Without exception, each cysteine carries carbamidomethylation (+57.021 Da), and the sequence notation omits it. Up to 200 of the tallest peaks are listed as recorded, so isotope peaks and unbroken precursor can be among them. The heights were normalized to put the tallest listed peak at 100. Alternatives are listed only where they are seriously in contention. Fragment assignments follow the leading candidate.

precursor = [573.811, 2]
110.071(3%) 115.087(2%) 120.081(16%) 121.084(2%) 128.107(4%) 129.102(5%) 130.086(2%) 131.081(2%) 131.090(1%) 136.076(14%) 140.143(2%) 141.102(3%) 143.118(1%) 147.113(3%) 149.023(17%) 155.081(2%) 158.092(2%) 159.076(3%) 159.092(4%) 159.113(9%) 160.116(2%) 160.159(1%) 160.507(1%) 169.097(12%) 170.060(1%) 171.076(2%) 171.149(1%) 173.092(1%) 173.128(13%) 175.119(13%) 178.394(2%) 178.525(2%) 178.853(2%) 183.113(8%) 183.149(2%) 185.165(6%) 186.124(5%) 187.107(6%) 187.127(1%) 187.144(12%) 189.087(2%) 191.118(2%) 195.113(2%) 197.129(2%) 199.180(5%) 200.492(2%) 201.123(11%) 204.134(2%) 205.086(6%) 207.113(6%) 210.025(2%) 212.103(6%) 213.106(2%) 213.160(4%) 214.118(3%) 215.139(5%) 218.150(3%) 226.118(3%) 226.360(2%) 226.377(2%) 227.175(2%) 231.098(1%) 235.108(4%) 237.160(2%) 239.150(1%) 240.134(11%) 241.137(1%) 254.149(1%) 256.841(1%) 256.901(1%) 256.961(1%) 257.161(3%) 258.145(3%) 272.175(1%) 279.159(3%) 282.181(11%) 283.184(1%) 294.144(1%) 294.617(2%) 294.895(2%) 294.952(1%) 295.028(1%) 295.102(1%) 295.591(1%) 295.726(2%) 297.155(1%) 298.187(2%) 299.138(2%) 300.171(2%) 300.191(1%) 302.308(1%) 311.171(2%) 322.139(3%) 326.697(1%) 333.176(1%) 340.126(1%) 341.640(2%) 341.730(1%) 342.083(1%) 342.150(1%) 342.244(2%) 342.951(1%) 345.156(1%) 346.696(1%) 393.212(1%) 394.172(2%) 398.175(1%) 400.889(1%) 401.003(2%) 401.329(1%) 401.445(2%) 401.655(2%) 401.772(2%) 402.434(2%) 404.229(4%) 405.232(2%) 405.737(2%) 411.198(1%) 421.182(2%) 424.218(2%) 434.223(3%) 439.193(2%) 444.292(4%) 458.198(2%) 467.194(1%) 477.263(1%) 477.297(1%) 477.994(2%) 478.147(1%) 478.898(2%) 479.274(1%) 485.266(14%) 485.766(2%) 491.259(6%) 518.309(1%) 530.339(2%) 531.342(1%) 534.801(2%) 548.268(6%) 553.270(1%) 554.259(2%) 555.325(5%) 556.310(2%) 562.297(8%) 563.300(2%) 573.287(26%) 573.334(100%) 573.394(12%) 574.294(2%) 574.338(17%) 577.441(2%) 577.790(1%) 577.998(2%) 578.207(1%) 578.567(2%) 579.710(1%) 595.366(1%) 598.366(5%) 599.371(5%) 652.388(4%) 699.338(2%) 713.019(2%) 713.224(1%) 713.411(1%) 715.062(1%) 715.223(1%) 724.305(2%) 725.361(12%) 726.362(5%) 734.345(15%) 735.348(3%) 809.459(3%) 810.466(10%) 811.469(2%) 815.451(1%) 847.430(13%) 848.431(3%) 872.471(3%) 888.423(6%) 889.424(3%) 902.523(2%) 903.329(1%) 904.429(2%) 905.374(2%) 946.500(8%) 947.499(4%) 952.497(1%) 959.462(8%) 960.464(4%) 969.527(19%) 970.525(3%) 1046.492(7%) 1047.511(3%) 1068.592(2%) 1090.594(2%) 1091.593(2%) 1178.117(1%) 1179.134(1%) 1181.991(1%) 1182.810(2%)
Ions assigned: y1 (147.113); y2 (204.134); y3 (333.176); y4 (434.223); y5 (548.268); y6 (734.345); y7 (847.430); y7++ (424.218); y8 (946.500); b2 (201.123); b3 (300.191); y1-H2O (129.102); y1-NH3 (130.086); y2-H2O (186.124); y2-NH3 (187.107); b2-H2O (183.113); b3-H2O (282.181); a2 (173.128); Imm-W (159.092); y2-H2O isotope (187.127); b3-H2O isotope (283.184); y6 isotope (735.348); y7 isotope (848.431); y8 isotope (947.499)
Best candidate: VTVLWNTEGK (99%)
Formula: C52H83N13O16
Theoretical neutral mass: 1145.6081 Da
Share of listed intensity explained: 17%
Bond coverage: 8 of 9
From protein: Thioredoxin reductase (A0A0F7SW89)
Protein positions: 234-243
Protein's organism: Phaffia rhodozyma
Precursor neutral mass: 1145.607 Da
Another precursor seems to contribute: VSAYYASWAK/2 at m/z 573.29, with y2 (218.150); b3 (258.145); y3 (404.229); y4 (491.259); y5 (562.297); y6 (725.361); y7 (888.423); y8 (959.462); y9 (1046.492)

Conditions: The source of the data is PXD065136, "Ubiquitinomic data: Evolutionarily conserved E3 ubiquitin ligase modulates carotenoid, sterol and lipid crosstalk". The sample under study is from Phaffia rhodozyma. The digesting enzyme was trypsin. Spectra from Q Exactive HF-X, fragmentation method HCD.